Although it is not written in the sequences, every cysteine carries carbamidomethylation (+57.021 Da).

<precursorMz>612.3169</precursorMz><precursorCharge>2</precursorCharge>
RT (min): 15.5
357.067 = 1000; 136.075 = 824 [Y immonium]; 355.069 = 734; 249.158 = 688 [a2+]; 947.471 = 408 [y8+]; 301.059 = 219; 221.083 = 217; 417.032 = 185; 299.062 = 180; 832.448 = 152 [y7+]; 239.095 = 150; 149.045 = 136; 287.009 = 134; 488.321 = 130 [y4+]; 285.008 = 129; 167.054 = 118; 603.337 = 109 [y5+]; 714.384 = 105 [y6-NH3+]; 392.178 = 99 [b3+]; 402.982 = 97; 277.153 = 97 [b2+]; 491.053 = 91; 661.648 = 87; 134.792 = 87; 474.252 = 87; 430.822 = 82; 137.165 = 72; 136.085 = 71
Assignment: YIDTQDVNKK (probable, 90%)
Calculated mass: 1222.6194 Da
Precursor error: -0.1 ppm
Matched intensity: 40%
Bonds covered: 4 of 9
Neutral mass: 1222.619 Da
Residues the ladder does not order: Y1-I2, T4-Q5, V7-K10

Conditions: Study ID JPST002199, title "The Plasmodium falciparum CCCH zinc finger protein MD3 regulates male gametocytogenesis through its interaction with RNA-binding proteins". Experimental condition: organism: Plasmodium falciparum. Protease for the digest: trypsin. Fragmentation: HCD.